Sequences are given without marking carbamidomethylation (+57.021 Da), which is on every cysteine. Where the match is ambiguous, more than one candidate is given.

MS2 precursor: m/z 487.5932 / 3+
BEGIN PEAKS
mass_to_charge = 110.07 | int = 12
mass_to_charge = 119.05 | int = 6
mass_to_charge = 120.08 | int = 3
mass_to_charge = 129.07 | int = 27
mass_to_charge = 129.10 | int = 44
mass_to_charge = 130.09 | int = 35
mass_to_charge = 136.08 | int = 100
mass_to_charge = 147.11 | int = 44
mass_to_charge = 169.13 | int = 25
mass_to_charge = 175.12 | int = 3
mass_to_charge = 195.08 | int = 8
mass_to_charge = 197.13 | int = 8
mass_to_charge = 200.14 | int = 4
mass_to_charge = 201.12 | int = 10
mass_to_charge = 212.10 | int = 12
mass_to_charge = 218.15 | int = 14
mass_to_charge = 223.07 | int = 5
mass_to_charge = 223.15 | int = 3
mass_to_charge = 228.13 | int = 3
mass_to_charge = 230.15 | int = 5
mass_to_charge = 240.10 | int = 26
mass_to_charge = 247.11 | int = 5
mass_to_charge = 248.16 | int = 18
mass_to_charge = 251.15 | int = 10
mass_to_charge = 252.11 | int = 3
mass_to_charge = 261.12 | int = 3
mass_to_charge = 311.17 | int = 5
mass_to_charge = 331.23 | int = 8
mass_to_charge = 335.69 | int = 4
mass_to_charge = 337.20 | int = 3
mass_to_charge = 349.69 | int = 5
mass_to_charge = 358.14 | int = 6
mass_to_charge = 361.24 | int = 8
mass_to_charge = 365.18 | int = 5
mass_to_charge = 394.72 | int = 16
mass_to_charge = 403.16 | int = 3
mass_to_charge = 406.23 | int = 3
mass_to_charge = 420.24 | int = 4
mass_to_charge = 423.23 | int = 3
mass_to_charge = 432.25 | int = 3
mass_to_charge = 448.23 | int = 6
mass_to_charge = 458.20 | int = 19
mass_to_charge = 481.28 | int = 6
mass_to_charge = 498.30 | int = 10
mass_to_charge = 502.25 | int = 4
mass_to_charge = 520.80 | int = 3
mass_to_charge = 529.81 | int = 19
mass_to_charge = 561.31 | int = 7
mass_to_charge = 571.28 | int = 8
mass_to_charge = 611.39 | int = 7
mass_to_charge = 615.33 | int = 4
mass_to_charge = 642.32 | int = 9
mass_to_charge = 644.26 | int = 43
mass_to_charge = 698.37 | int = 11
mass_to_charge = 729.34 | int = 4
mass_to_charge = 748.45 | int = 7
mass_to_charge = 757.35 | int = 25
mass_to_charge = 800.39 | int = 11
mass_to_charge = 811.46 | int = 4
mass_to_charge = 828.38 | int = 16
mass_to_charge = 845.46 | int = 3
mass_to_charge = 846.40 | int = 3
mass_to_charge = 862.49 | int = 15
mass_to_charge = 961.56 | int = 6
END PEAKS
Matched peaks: 147.11 is y1 +K | 248.16 is y2 +T | 361.24 is y3 +L | 498.30 is y4 +H | 748.45 is y6 +HL | 862.49 is y7 +N | 961.56 is y8 +V | 481.28 is y8 2+ | 529.81 is y9 2+ +P | 240.10 is b2 +[Gln->pyro-Glu]-QQ | 403.16 is b3 +Y | 129.10 is y1-H2O | 130.09 is y1-NH3 | 230.15 is y2-H2O | 845.46 is y7-NH3 | 423.23 is y7-NH3 2+ | 520.80 is y9-H2O 2+ | 223.07 is b2-NH3 | 212.10 is a2 | 169.13 is int. PV-CO | 197.13 is int. PV | 223.15 is int. HL-CO | 251.15 is int. HL | 252.11 is int. NH | 261.12 is int. YP | 311.17 is int. PVN | 448.23 is int. PVNH | 502.25 is int. NHLH | 561.31 is int. PVNHL | 698.37 is int. PVNHLH | 110.07 is imm. H | 136.08 is imm. Y
Peptide: [Gln->pyro-Glu]-QQYPVNHLHLTK [99%]
Formula: C67H101N19O18; Monoisotopic mass: 1459.7572 Da; Precursor error: +0.4 ppm; Share of listed intensity explained: 62%; Cleavages seen: 9 of 11; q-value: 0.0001; Neutral mass: 1459.758 Da

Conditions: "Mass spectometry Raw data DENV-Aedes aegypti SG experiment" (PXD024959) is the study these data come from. The study covers Aedes aegypti and Dengue virus. The digestion used trypsin.